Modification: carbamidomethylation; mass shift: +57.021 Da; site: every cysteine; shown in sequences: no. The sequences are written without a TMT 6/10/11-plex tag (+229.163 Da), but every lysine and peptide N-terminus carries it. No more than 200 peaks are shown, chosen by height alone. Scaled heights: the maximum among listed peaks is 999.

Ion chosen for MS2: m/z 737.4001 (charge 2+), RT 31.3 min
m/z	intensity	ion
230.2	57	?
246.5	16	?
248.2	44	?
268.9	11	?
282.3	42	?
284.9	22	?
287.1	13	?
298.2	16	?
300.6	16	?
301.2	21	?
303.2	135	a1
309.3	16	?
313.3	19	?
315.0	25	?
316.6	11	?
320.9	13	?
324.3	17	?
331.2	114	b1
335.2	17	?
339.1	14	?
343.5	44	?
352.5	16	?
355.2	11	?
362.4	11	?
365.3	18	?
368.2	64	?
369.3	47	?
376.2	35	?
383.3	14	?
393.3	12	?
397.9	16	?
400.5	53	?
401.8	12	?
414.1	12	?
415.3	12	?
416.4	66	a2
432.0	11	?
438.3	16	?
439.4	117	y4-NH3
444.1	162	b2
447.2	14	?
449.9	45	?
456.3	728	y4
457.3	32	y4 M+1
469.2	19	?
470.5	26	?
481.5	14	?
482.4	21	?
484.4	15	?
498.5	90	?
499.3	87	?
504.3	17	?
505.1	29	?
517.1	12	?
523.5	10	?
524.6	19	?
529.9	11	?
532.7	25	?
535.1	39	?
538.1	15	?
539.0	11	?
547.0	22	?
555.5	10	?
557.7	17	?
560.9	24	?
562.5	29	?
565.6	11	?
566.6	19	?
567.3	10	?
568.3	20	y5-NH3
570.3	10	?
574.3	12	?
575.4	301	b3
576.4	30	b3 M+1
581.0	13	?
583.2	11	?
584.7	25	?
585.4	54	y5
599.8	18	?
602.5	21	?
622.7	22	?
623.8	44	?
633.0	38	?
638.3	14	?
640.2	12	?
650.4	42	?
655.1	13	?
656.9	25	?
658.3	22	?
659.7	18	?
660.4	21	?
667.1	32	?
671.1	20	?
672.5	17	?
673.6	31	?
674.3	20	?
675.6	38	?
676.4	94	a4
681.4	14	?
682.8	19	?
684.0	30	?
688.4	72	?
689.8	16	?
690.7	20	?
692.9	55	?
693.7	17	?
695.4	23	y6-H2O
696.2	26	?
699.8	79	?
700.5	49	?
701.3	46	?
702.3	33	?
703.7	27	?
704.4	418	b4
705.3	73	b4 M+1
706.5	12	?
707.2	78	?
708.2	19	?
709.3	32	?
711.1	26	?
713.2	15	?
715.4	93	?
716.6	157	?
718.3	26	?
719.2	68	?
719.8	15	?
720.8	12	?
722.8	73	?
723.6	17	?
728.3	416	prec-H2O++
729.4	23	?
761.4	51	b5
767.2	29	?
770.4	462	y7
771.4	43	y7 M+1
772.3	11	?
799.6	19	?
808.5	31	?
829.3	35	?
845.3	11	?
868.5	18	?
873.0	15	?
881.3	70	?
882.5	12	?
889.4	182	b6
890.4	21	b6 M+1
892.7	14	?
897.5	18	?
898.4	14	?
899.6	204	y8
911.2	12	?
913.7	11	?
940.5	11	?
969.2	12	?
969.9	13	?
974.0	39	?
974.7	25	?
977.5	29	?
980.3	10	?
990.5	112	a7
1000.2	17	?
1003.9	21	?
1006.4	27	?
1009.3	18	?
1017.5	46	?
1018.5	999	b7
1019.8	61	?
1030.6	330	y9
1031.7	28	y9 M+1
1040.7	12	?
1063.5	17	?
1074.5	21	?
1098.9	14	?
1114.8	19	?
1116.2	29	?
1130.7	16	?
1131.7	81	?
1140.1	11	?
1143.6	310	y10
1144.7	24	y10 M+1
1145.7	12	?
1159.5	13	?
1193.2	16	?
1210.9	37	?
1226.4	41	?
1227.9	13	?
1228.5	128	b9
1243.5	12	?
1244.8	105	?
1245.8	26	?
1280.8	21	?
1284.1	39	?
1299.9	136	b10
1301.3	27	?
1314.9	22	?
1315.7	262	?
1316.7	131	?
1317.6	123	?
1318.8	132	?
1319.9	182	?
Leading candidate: TLMEGQEPIAR
Estimated probability: 99%
Also possible: n/a
Modified residues: only the fixed ones
Elemental formula: C60[13C]4H109N16[15N]O20S
Theoretical neutral mass: 1472.7860 Da
Precursor error: -0.2 ppm
Share of listed intensity explained: 53%
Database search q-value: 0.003
Cleavage: one end was not made by the enzyme

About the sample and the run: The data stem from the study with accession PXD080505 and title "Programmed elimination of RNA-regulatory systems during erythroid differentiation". Species listed for the study: Homo sapiens and Mus musculus. Digested with trypsin. Fragmented using CID. Fragments were measured at unit resolution, so match them within 0.5 m/z.